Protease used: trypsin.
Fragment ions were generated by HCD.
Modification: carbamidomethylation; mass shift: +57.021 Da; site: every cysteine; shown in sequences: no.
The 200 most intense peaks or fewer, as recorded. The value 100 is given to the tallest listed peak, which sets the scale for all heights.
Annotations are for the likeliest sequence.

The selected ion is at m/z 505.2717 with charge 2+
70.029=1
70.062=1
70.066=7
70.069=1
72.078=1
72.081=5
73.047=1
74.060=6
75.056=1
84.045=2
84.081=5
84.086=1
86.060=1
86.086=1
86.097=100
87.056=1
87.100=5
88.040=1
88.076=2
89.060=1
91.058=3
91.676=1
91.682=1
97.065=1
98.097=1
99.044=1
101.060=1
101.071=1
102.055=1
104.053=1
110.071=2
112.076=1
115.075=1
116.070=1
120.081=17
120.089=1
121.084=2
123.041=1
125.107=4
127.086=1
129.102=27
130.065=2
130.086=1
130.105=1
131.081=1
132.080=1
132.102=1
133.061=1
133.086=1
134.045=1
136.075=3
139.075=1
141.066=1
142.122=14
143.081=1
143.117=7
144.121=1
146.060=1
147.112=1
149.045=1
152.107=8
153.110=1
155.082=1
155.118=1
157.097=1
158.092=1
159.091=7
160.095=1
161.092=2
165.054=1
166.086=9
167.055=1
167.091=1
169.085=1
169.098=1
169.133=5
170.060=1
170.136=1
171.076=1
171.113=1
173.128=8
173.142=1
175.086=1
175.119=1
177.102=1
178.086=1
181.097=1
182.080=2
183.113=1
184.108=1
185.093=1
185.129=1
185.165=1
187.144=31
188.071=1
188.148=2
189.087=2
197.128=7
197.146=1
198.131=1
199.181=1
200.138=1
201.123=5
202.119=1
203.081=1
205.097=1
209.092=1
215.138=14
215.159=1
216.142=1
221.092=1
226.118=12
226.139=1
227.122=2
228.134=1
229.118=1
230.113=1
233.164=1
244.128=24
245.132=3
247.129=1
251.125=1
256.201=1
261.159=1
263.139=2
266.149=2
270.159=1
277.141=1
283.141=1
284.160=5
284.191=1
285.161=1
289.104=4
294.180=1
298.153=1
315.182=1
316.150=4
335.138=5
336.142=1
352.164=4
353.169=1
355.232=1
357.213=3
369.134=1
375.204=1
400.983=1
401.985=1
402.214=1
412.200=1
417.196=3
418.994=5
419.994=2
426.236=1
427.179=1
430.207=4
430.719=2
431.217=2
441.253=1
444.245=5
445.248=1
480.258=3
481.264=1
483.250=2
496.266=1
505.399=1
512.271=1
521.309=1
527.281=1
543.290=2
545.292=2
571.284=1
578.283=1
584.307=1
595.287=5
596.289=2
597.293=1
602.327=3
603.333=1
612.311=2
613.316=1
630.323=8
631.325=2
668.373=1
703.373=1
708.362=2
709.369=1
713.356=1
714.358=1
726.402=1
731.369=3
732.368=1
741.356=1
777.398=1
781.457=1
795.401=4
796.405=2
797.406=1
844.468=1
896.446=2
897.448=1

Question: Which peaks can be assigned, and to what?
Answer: 166.086 [y1 +F], 352.164 [y2 +W], 480.258 [y3 +K], 595.287 [y4 +D], 708.362 [y5 +I], 795.401 [y6 +S], 896.446 [y7 +T], 215.138 [b2 +LT], 777.398 [y6-H2O], 197.128 [b2-H2O], 284.160 [b3-H2O], 512.271 [b5-H2O], 187.144 [a2], 496.266 [precursor-H2O^2], 161.092 [int(TS-CO)], 171.076 [int(TS-H2O)], 173.128 [int(SI-CO)], 183.113 [int(SI-H2O)], 189.087 [int(TS)], 201.123 [int(SI)], 229.118 [int(ID)], 244.128 [int(DK)], 315.182 [int(KW)], 316.150 [int(SID)], 357.213 [int(IDK)], 417.196 [int(TSID)], 430.207 [int(DKW)], 444.245 [int(SIDK)], 543.290 [int(IDKW)], 74.060 [Imm-T], 84.081 [Imm-K-NH3], 86.097 [Imm-L/I], 88.040 [Imm-D], 120.081 [Imm-F], 159.091 [Imm-W], 87.100 [Imm-L/I iso1], 121.084 [Imm-F iso1], 160.095 [Imm-W iso1], 167.091 [y1 iso1], 188.148 [a2 iso1], 198.131 [b2-H2O iso1], 216.142 [b2 iso1], 245.132 [int(DK) iso1], 285.161 [b3-H2O iso1], 353.169 [y2 iso1], 445.248 [int(SIDK) iso1], 481.264 [y3 iso1], 596.289 [y4 iso1], 597.293 [y4 iso2], 709.369 [y5 iso1], 796.405 [y6 iso1], 797.406 [y6 iso2], 897.448 [y7 iso1]

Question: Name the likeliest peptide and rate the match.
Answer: LTSIDKWF
Estimated confidence: 99%
Also possible: none

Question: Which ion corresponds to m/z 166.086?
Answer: mz=166.086; ion=y1; description=the last residue (F), charge 1+